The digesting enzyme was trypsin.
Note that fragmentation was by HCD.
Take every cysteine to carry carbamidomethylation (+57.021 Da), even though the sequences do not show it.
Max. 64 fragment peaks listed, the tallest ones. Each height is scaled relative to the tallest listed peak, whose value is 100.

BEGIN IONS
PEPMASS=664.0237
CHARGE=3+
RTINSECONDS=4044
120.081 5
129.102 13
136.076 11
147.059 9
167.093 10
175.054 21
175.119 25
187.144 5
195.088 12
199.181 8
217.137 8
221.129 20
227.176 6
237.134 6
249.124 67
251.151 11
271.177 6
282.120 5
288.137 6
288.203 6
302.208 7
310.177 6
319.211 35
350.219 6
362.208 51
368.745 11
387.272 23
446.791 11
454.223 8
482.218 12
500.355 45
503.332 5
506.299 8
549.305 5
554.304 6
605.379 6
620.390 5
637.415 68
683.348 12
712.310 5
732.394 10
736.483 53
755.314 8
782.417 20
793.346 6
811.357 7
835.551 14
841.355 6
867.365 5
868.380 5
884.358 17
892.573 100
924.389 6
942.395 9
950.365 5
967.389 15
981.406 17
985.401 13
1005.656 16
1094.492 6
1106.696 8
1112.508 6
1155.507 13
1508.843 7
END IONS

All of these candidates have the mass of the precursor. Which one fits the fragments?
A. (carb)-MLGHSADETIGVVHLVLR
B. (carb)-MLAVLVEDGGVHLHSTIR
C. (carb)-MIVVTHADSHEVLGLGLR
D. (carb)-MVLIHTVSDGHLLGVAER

(carb)-MLGHSADETIGVVHLVLR, option A. In terms of matched b and y ions, the counts are 22 for A, 4 for B, 4 for C and 2 for D.

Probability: 99%
Annotation: {"a1": 147.059, "int GH-CO": 167.093, "b1": 175.054, "y1": 175.119, "int GH": 195.088, "int VH": 237.134, "int HL": 251.151, "y2-NH3": 271.177, "int GHS": 282.120, "b2": 288.137, "y2": 288.203, "y5++": 319.211, "int VHL": 350.219, "y6++": 368.745, "y3": 387.272, "y8++": 446.791, "a4": 454.223, "b4": 482.218, "y4": 500.355, "y9++": 503.332, "y15+++": 549.305, "y5-NH3": 620.390, "y5": 637.415, "y6": 736.483, "b7": 755.314, "y7": 835.551, "b8": 884.358, "y8": 892.573, "b9-H2O": 967.389, "b9": 985.401, "y9": 1005.656, "y10": 1106.696, "b11": 1155.507, "y14": 1508.843}